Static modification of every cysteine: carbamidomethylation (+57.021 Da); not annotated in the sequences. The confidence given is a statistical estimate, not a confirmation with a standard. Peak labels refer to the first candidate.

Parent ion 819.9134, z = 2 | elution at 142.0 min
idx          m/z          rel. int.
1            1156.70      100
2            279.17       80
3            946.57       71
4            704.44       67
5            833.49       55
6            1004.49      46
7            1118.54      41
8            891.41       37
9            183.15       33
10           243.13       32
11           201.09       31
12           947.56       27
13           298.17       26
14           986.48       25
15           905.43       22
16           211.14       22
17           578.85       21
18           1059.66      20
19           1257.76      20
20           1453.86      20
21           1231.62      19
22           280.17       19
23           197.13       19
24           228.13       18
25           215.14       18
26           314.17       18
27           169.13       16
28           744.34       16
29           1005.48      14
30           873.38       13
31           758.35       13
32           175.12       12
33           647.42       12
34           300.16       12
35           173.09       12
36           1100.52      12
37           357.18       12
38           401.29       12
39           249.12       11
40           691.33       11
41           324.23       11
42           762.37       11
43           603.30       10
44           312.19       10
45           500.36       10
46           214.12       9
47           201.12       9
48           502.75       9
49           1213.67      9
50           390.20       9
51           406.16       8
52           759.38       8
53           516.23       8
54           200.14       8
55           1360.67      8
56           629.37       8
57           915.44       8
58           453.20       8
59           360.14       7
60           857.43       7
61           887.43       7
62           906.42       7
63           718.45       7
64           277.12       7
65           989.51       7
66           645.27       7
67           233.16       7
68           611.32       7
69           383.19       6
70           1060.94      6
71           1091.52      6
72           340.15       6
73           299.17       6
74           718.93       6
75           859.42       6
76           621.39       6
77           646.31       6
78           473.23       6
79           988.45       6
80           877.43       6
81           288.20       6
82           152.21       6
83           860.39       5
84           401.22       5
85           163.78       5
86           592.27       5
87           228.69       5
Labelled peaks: 279.17 is y2, 243.13 is b2, 300.16 is b3, 758.35 is b7, 905.43 is b8, 1004.49 is b9, 1118.54 is b10, 1231.62 is b11, 1360.67 is b12, 390.20 is y3-18, 887.43 is b8-18, 986.48 is b9-18, 1100.52 is b10-18, 215.14 is a2, 877.43 is a8, 357.18 is int(NLE)
Best hit: IEGLTDEFVNLEFL, probability 99%
Modifications: none
Molecular formula: C76H115N15O25
Error: -4.0 ppm
Cleavages seen: 8 of 13
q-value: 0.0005

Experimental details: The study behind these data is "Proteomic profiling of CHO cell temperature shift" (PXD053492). The sample was sourced from Cricetulus griseus. Experimental condition: strain: CHO-K1 (monoclonal antibody producing); material: cells; medium: SFM-II; treatment: temperature shift to 31 °C. The digest was prepared with trypsin. MS/MS on Orbitrap Eclipse, fragmentation by HCD.